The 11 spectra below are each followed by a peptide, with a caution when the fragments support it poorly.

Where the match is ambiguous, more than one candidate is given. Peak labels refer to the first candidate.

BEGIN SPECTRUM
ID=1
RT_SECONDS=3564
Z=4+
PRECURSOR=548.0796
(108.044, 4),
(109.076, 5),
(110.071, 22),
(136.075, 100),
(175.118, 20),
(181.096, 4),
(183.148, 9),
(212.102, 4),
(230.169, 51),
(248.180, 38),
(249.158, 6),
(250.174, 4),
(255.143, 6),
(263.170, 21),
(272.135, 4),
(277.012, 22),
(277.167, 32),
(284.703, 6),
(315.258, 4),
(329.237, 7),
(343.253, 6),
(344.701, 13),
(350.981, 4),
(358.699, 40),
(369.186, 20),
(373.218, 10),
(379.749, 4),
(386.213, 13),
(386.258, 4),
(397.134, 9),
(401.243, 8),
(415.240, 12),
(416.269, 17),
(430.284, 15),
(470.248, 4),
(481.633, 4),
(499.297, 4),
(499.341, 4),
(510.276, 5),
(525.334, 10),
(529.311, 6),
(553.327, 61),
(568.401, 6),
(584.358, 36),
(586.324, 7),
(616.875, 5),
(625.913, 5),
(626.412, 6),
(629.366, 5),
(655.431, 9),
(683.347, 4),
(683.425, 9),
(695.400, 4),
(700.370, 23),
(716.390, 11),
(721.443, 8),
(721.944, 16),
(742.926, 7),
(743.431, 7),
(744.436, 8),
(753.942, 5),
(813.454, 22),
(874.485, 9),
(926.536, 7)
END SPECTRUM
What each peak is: 175.118 is y1 | 373.218 is y3 | 510.276 is y4 | 343.253 is b1 | 430.284 is b2 | 584.358 is b4 | 683.425 is b5 | 625.913 is b8 2+ | 874.485 is y8-CH4SO | 744.436 is y11-H2O 2+ | 315.258 is a1 | 499.341 is a3 | 655.431 is a5 | 110.071 is immonium H | 230.169 is intact tag | 626.412 is b8 2+ iso1
Best candidate: (+229.16)-LSPGVPLK(+229.16)PM(+15.99)LAHPTR isolated at M+1
Estimated probability: 98%
Could also be: nothing close
Theoretical neutral mass: 2187.2968 Da | Bonds covered: 8 of 15 | Stretches of unproven order: P3-G4, P6-K8, P9-A12, P14-T15

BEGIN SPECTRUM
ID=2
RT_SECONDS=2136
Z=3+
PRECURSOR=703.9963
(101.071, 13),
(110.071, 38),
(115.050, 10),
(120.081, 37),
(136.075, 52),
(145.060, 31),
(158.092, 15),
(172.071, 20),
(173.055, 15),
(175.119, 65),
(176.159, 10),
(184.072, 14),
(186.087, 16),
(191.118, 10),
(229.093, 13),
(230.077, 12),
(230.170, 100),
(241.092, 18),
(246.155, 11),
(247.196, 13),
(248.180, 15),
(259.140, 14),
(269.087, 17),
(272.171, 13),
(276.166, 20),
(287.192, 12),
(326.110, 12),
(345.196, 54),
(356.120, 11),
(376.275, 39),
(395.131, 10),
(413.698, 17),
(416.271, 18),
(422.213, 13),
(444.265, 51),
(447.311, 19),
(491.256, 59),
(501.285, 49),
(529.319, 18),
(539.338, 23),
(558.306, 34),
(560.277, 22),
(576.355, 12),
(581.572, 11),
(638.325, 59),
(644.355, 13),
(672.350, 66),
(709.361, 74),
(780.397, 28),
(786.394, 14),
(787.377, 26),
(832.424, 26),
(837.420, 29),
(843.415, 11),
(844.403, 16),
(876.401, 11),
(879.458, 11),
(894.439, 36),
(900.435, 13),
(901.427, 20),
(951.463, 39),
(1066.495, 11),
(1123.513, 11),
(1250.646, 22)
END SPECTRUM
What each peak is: 175.119 is y1 | 276.166 is y2 | 491.256 is y4 | 638.325 is y5 | 709.361 is y6 | 780.397 is y7 | 837.420 is y8 | 894.439 is y9 | 951.463 is y10 | 1066.495 is y11 | 1123.513 is y12 | 345.196 is b1 | 444.265 is b2 | 501.285 is b3 | 558.306 is b4 | 672.350 is b5 | 786.394 is b6 | 843.415 is b7 | 900.435 is b8 | 158.092 is y1-NH3 | 259.140 is y2-NH3 | 416.271 is a2 | 644.355 is a5 | 115.050 is int GG | 145.060 is int GS | 172.071 is int GN | 173.055 is int GN(+0.98) | 186.087 is int GGA | 229.093 is int NN | 230.077 is int GN(+0.98)G | 101.071 is immonium Q | 120.081 is immonium F | 230.170 is intact tag
Best candidate: (+229.16)-DVGGNNGGSGN(+0.98)GGGAAFSQTR
Estimated probability: 90%
Could also be: nothing close
Theoretical neutral mass: 2108.9674 Da | Error: -0.2 ppm | Bonds covered: 19 of 20 | Stretches of unproven order: S18-Q19

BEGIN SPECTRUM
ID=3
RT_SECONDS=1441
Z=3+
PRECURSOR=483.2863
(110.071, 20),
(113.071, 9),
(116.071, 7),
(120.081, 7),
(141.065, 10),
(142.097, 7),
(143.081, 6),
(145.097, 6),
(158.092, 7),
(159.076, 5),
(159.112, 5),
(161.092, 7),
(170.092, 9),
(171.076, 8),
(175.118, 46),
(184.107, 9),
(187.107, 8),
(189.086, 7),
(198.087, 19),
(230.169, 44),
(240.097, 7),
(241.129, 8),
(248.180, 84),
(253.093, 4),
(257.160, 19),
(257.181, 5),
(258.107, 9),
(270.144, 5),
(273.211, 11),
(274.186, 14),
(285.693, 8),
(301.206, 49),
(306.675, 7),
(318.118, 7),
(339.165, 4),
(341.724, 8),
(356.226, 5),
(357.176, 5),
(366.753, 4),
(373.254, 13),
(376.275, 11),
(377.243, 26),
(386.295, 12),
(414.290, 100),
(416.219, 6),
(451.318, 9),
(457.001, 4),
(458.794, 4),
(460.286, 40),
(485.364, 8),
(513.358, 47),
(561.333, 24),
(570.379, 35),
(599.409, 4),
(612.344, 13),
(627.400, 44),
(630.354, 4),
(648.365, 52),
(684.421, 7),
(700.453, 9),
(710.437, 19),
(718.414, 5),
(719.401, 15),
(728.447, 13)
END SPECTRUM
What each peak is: 175.118 is y1 | 274.186 is y2 | 373.254 is y3 | 460.286 is y4 | 561.333 is y5 | 648.365 is y6 | 719.401 is y7 | 301.206 is b1 | 414.290 is b2 | 513.358 is b3 | 570.379 is b4 | 627.400 is b5 | 728.447 is b6 | 158.092 is y1-NH3 | 257.160 is y2-NH3 | 356.226 is y3-NH3 | 630.354 is y6-H2O | 710.437 is b6-H2O | 273.211 is a1 | 386.295 is a2 | 485.364 is a3 | 599.409 is a5 | 700.453 is a6 | 141.065 is int GT-H2O | 159.076 is int GT | 159.112 is int SV-CO | 161.092 is int ST-CO | 171.076 is int ST-H2O | 187.107 is int SV | 189.086 is int ST | 230.169 is intact tag
Best candidate: (+229.16)-ALVGGTASTSVVR isolated at M+1
Estimated probability: 99%
Could also be: nothing close
Theoretical neutral mass: 1445.8405 Da | Bonds covered: 12 of 12 | Stretches of unproven order: none

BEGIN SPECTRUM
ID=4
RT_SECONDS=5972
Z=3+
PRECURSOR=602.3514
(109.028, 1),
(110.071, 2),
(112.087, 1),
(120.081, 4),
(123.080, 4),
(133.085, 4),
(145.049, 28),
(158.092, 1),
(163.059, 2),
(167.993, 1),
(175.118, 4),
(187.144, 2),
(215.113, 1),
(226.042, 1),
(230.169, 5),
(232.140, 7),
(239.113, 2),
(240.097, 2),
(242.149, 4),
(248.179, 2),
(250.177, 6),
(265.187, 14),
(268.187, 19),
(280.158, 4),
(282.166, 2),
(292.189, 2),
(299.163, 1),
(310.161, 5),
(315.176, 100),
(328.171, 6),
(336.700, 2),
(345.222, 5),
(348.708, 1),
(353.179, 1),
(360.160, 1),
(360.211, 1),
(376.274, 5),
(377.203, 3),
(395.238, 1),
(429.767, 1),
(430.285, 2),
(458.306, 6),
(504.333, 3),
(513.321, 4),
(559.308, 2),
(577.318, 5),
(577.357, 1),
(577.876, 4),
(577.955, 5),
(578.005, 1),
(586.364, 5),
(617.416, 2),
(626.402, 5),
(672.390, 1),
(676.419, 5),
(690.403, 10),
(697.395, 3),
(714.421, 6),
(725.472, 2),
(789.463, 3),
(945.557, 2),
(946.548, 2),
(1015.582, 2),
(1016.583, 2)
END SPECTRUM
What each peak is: 175.118 is y1 | 232.140 is y2 | 345.222 is y3 | 458.306 is y4 | 586.364 is y5 | 714.421 is y6 | 1015.582 is y9 | 377.203 is b1 | 577.318 is b3 | 690.403 is b4 | 789.463 is b5 | 158.092 is y1-NH3 | 215.113 is y2-NH3 | 697.395 is y6-NH3 | 513.321 is b3-CH4SO | 559.308 is b3-H2O | 626.402 is b4-CH4SO | 672.390 is b4-H2O | 725.472 is b5-CH4SO | 112.087 is immonium R-NH3 | 230.169 is intact tag | 1016.583 is y9 iso1
Best candidate: (+229.16)-M(+15.99)LSLVSTLQQLIGR isolated at M+1
Estimated probability: 90%
Could also be: nothing close
Theoretical neutral mass: 1803.0491 Da | Bonds covered: 10 of 13 | Stretches of unproven order: L2-S3, S6-L8

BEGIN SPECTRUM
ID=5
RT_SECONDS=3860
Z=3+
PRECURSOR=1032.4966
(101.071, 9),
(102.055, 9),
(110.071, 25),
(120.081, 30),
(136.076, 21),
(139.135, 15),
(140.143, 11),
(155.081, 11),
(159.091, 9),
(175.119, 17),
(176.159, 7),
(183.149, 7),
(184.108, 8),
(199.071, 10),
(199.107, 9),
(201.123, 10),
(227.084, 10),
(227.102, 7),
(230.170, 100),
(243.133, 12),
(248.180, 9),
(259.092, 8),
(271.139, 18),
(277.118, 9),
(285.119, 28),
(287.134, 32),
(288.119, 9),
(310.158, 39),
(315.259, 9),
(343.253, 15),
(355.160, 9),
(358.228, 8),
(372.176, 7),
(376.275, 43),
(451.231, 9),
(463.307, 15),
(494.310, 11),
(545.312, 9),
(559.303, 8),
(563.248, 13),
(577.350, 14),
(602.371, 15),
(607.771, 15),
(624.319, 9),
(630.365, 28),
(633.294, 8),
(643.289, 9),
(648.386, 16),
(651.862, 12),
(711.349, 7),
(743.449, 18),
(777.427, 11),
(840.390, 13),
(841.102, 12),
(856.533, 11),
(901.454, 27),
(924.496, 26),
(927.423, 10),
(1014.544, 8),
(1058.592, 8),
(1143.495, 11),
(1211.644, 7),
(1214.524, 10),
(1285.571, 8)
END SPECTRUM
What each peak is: 376.275 is y1 | 463.307 is y2 | 577.350 is y3 | 648.386 is y4 | 777.427 is y5 | 924.496 is y6 | 1211.644 is y9 | 624.319 is b4 | 711.349 is b5 | 840.390 is b6 | 927.423 is b7 | 1143.495 is b9 | 1214.524 is b10 | 1285.571 is b11 | 288.119 is int SEA | 372.176 is int Q(+0.98)LE | 102.055 is immonium E | 120.081 is immonium F | 136.076 is immonium Y | 230.170 is intact tag
Best candidate: (+229.16)-GSSYSESSEAAQ(+0.98)LEEVTSVFEANSK(+229.16)
Estimated probability: 45%
Could also be: (+229.16)-GSSYSESSEAAQLEEVTSVFEANSK(+229.16) isolated at M+1, probability 40%

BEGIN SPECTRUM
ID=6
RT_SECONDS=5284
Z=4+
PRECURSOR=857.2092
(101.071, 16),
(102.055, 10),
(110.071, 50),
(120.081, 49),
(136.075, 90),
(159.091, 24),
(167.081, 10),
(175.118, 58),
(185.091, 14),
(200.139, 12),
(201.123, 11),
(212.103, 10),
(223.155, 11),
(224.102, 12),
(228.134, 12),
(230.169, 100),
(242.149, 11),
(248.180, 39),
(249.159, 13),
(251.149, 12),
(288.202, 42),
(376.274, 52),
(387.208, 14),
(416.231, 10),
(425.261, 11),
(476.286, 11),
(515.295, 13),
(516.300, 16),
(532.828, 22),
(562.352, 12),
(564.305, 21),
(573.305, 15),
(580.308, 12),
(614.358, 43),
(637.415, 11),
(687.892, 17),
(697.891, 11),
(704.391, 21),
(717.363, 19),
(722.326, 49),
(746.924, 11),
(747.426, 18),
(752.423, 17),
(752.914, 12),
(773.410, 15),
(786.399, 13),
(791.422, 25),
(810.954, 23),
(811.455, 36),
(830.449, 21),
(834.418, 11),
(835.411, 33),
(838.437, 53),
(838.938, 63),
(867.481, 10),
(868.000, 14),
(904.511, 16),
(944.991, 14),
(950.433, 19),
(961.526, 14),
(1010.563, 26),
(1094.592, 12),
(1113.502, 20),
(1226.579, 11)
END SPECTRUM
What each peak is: 175.118 is y1 | 288.202 is y2 | 425.261 is y3 | 637.415 is y5 | 1094.592 is y9 | 476.286 is b5 2+ | 532.828 is b6 2+ | 614.358 is b7 2+ | 687.892 is b8 2+ | 838.437 is b11 2+ | 944.991 is b13 2+ | 102.055 is immonium E | 110.071 is immonium H | 120.081 is immonium F | 136.075 is immonium Y | 230.169 is intact tag | 838.938 is b11 2+ iso1
Best candidate: (+229.16)-K(+229.16)GYGSIYFEGDVNLTNLNLDDIVHIR isolated at M+2
Estimated probability: 75%
Could also be: (+229.16)-K(+229.16)GYGSIYFEGDVNLTN(+0.98)LNLDDIVHIR isolated at M+1, probability 20%

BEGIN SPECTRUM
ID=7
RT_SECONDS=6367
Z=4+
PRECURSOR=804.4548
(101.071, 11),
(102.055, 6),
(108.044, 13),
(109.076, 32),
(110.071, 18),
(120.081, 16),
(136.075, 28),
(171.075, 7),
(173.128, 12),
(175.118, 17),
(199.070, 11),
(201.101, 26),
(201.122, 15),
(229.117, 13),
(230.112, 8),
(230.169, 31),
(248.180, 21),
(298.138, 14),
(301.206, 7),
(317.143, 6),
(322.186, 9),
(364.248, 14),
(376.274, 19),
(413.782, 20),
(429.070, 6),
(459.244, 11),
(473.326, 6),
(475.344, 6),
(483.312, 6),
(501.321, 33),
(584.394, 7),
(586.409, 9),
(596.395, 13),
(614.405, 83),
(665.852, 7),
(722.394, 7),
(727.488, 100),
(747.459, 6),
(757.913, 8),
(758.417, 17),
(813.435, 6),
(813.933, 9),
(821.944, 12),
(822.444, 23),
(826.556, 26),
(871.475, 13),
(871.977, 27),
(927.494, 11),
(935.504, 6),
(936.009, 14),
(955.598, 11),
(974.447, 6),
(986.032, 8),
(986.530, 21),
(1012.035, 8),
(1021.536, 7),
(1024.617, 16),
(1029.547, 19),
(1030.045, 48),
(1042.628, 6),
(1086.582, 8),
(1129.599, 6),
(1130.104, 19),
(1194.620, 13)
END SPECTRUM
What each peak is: 175.118 is y1 | 322.186 is y2 | 459.244 is y3 | 665.852 is y8 2+ | 722.394 is y9 2+ | 757.913 is y10 2+ | 821.944 is y11 2+ | 871.475 is y12 2+ | 935.504 is y13 2+ | 986.032 is y14 2+ | 1029.547 is y15 2+ | 1129.599 is y17 2+ | 301.206 is b1 | 501.321 is b3 | 614.405 is b4 | 727.488 is b5 | 826.556 is b6 | 955.598 is b7 | 1042.628 is b8 | 813.435 is y11-NH3 2+ | 483.312 is b3-H2O | 596.395 is b4-H2O | 1024.617 is b8-H2O | 473.326 is a3 | 586.409 is a4 | 173.128 is int LS-CO | 201.122 is int LS | 229.117 is int VE | 230.112 is int TQ | 317.143 is int STQ | 101.071 is immonium Q | 102.055 is immonium E | 110.071 is immonium H | 120.081 is immonium F | 230.169 is intact tag | 758.417 is y10 2+ iso1 | 813.933 is y11-NH3 2+ iso1 | 822.444 is y11 2+ iso1 | 871.977 is y12 2+ iso1 | 936.009 is y13 2+ iso1 | 986.530 is y14 2+ iso1 | 1030.045 is y15 2+ iso1 | 1130.104 is y17 2+ iso1
Best candidate: (+229.16)-ALSLLVESLSTQVQALK(+229.16)EQQEHFR isolated at M+2
Estimated probability: 99%
Could also be: nothing close
Theoretical neutral mass: 3211.7971 Da | Bonds covered: 18 of 23 | Stretches of unproven order: L2-S3, K17-E21

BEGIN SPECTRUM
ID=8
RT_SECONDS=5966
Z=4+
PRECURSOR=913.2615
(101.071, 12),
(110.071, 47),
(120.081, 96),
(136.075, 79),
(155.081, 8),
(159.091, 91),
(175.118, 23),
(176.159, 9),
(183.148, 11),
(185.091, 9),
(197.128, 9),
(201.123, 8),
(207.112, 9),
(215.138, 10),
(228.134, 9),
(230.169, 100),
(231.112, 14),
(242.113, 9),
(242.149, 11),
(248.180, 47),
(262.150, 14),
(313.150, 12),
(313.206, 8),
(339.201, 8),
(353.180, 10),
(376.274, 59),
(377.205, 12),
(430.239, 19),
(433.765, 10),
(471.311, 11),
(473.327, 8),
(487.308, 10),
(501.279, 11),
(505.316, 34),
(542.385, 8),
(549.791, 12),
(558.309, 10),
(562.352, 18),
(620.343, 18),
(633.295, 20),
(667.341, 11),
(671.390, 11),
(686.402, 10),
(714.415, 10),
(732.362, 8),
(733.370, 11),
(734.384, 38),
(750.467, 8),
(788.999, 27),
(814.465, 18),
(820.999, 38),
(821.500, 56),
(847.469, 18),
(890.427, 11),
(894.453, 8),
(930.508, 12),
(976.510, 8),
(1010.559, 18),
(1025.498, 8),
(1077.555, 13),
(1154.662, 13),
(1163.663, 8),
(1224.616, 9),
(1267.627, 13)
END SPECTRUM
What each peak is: 376.274 is y1 | 505.316 is y2 | 620.343 is y3 | 734.384 is y4 | 847.469 is y5 | 976.510 is y6 | 1077.555 is y7 | 1224.616 is y8 | 377.205 is b1 | 814.465 is b5 | 820.999 is b10 2+ | 487.308 is y2-H2O | 750.467 is b5-CH4SO | 1154.662 is b17-NH3 2+ | 313.150 is int PSQ | 542.385 is int ALK(+229.16) | 101.071 is immonium Q | 120.081 is immonium F | 159.091 is immonium W | 230.169 is intact tag | 821.500 is b10 2+ iso1
Best candidate: (+229.16)-M(+15.99)PLLNWVALK(+229.16)PSQITGTVFTELNDEK(+229.16) isolated at M+2
Estimated probability: 85%
Could also be: (+229.16)-M(+15.99)PLLNWVALK(+229.16)PSQ(+0.98)ITGTVFTELNDEK(+229.16) isolated at M+1, probability 5%
Theoretical neutral mass: 3647.0253 Da | Bonds covered: 11 of 25 | Stretches of unproven order: P2-N5, W6-K10, P11-V18

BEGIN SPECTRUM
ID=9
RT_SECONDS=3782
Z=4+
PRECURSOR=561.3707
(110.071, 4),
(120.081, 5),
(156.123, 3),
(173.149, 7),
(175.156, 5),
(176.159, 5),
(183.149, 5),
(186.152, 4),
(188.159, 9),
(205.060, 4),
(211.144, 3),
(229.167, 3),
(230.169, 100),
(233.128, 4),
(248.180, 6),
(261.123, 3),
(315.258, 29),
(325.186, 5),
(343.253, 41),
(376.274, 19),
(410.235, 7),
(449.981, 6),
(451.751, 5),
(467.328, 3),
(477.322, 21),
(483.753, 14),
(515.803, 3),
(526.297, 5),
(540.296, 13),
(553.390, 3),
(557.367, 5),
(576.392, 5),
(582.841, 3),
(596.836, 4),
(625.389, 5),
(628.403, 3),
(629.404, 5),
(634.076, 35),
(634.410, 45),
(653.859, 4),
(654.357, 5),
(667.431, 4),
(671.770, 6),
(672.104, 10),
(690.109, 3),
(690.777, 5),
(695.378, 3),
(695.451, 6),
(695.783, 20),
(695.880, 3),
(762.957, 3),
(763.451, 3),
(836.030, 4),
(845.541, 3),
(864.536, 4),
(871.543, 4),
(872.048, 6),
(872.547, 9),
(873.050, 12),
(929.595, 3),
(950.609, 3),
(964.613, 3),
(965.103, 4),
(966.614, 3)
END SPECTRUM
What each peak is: 376.274 is y1 | 467.328 is y4 2+ | 845.541 is y8 2+ | 950.609 is y10 2+ | 634.076 is y10 3+ | 343.253 is b1 | 553.390 is b3 | 667.431 is b4 | 315.258 is a1 | 325.186 is int PLN | 230.169 is intact tag | 634.410 is y10 3+ iso1
Best candidate: (+229.16)-IPLNVE(+57.02)K(+229.16)SIK(+229.16)K(+229.16)
Estimated probability: 45%
Could also be: none of these, probability 55%

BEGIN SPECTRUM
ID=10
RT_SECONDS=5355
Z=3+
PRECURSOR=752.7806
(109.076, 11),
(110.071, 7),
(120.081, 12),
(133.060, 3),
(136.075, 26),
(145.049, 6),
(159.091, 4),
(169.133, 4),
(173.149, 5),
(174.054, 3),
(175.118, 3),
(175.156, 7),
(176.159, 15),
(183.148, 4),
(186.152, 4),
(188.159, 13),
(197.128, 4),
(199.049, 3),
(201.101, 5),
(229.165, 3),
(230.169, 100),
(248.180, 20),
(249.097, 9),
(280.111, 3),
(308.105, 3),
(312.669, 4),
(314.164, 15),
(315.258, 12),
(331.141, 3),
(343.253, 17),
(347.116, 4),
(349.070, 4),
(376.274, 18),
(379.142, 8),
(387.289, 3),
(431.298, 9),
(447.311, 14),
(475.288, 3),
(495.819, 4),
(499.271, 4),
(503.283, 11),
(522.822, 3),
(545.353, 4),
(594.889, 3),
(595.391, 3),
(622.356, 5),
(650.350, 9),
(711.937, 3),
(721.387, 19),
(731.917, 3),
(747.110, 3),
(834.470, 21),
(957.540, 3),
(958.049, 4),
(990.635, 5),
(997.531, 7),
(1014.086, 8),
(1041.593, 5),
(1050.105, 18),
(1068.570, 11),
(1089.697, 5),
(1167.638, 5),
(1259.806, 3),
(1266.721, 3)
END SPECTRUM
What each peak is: 376.274 is y1 | 447.311 is y2 | 990.635 is y4 | 495.819 is y4 2+ | 1089.697 is y5 | 545.353 is y5 2+ | 594.889 is y6 2+ | 1259.806 is y7 | 711.937 is y8 2+ | 957.540 is y12 2+ | 343.253 is b1 | 503.283 is b2 | 650.350 is b3 | 721.387 is b4 | 834.470 is b5 | 997.531 is b6 | 1068.570 is b7 | 1167.638 is b8 | 315.258 is a1 | 475.288 is a2 | 622.356 is a3 | 747.110 is prec-NH3 3+ | 280.111 is int C(+57.02)F-CO | 308.105 is int C(+57.02)F | 379.142 is int C(+57.02)FA | 120.081 is immonium F | 136.075 is immonium Y | 230.169 is intact tag | 595.391 is y6 2+ iso1 | 958.049 is y12 2+ iso1
Best candidate: (+229.16)-LC(+57.02)FALYAVVE(+57.02)K(+229.16)AK(+229.16)
Estimated probability: 75%
Could also be: none of these, probability 25%

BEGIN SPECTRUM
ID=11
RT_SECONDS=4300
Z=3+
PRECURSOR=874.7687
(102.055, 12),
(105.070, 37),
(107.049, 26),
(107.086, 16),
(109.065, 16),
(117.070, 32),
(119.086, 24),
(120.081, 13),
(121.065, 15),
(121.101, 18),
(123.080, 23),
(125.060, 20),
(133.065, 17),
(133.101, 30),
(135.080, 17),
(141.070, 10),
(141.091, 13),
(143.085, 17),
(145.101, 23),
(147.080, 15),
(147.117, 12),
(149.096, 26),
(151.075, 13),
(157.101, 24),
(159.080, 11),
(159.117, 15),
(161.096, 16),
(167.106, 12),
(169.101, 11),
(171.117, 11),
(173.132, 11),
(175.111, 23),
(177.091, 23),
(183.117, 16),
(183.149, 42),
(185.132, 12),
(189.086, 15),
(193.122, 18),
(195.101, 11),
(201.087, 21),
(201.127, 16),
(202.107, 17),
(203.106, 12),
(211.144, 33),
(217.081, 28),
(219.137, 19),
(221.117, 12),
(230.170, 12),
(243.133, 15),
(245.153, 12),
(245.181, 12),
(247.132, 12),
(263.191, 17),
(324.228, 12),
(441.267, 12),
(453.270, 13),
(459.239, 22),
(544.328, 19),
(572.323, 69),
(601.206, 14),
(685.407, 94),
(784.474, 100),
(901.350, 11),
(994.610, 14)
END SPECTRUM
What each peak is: 601.206 is y6 | 901.350 is y9 | 459.239 is b2 | 572.323 is b3 | 685.407 is b4 | 784.474 is b5 | 994.610 is b7 | 544.328 is a3 | 324.228 is int PIL | 453.270 is int PILE | 102.055 is immonium E | 230.170 is intact tag
Best candidate: (+229.16)-DNLIVPILEEEVQNSVSGESEA + a sodium ion in place of a proton (+21.982 Da) (site open)
Estimated probability: 40%
Could also be: none of these, probability 60%

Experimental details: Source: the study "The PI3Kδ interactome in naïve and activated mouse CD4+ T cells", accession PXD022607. Species: Mus musculus. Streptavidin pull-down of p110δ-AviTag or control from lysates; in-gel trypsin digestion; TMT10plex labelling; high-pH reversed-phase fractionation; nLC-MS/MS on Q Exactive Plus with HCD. The sample: material: CD4+ T cell blasts; extract: streptavidin affinity purification; mixed: p110δ-AviTag vs control pull-down, unstimulated vs TCR-stimulated. Proteolysis was carried out with trypsin. The measurements used Q Exactive Plus as the mass spectrometer and HCD for fragmentation.